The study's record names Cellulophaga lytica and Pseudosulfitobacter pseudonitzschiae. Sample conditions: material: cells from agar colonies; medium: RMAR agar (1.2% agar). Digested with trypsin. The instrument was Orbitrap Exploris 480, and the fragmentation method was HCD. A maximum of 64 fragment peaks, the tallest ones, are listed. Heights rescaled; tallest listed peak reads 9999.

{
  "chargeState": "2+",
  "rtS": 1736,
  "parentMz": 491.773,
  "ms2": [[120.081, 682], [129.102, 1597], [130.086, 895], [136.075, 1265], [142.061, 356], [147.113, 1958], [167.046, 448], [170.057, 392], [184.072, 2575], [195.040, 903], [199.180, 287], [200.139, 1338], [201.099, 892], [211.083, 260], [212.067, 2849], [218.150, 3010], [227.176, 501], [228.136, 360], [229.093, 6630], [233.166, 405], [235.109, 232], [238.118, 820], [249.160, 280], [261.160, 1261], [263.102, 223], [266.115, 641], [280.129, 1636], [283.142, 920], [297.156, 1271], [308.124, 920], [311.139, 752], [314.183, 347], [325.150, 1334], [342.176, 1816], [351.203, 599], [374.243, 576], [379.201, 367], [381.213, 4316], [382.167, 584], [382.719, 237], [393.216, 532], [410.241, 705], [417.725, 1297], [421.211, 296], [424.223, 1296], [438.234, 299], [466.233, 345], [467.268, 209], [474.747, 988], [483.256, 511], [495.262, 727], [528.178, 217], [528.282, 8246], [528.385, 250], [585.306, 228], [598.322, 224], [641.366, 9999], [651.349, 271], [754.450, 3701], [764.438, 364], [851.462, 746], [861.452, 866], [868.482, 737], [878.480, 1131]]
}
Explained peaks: 120.081 immonium F | 129.102 y1-H2O | 130.086 y1-NH3 | 136.075 immonium Y | 147.113 y1 | 199.180 internal-IL-CO | 200.139 y2-H2O | 201.099 a2 | 211.083 b2-H2O | 212.067 b2-NH3 | 218.150 y2 | 227.176 internal-IL | 228.136 internal-NI | 229.093 b2 | 233.166 internal-LF-CO | 235.109 internal-YA | 261.160 internal-LF | 283.142 internal-FY-CO | 311.139 internal-FY | 314.183 a3 | 325.150 b3-NH3 | 342.176 b3 | 374.243 internal-ILF | 381.213 y3 | 424.223 internal-LFY | 438.234 b4-NH3 | 483.256 precursor-NH3++ | 495.262 internal-LFYA | 528.282 y4 | 585.306 b5-NH3 | 641.366 y5 | 754.450 y6 | 851.462 y7-NH3
Putative peptide: NNILFYAK
ID confidence: confident
Not ruled out: n/a
Molecular formula: C47H71N11O12
Explained intensity: 74%
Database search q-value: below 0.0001
Source protein: Uncharacterized protein (Celly_1607, F0RA87)
Protein positions: 495-502
Neutral mass: 981.531 Da